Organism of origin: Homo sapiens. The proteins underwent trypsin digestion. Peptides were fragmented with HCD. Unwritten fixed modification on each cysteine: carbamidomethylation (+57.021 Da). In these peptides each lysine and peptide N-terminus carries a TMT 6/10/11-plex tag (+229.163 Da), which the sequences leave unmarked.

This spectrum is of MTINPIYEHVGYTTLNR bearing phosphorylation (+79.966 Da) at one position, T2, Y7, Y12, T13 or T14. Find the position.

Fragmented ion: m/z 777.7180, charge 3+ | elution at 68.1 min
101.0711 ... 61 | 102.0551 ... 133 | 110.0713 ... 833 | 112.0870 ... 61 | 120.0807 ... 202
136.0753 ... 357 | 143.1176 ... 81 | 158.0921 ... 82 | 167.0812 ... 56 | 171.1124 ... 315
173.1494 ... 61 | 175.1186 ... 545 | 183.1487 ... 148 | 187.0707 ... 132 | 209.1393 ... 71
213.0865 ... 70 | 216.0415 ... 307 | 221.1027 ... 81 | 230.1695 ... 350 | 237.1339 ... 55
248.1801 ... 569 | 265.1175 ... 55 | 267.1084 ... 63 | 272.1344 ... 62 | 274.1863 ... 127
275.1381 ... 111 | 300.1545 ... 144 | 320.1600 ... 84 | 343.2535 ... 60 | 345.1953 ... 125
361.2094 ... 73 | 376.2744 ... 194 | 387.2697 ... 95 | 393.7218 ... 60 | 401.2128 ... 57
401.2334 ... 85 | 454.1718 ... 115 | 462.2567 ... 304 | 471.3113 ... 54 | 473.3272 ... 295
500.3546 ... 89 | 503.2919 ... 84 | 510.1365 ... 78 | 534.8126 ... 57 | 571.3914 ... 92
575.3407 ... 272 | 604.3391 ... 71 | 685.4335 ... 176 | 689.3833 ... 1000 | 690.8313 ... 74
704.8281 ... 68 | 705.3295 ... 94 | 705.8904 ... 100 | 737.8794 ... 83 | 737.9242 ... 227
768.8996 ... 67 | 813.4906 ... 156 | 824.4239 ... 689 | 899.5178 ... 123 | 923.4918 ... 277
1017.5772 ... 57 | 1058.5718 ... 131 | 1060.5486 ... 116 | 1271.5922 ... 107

ion(s): b3 at 575.3407, b4 at 689.3833 and b6 at 899.5178 | fits: Y7 | does not fit: T2. y7 at 824.4239, y8 at 923.4918 and y9 at 1060.5486 will fit Y7 but will not fit Y12. Evidence: y8 at 923.4918, y9 at 1060.5486 and b8 at 1271.5922. Fits Y7. Does not fit T13. Y7 carries the modification: MTINPIY[Phospho]EHVGYTTLNR.

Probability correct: 99%
Interpreted peaks: y1 175.1186 | y4 503.2919 | y5 604.3391 | y7 824.4239 | y8 923.4918 | y9 1060.5486 | b1 361.2094 | b2 462.2567 | b3 575.3407 | b4 689.3833 | b6 899.5178 | b8 1271.5922 | b9 2+ 704.8281 | y1-NH3 158.0921 | y2-NH3 272.1344 | int HV-CO 209.1393 | int HV 237.1339 | int YT 265.1175 | int EH 267.1084 | int VGY 320.1600 | int PIY[Phospho] 454.1718 | int Y[Phospho]EH 510.1365 | E immonium 102.0551 | H immonium 110.0713 | R-NH3 immonium 112.0870 | Y immonium 136.0753 | Y(ph) immonium 216.0415 | whole tag 230.1695 | b9 2+ iso1 705.3295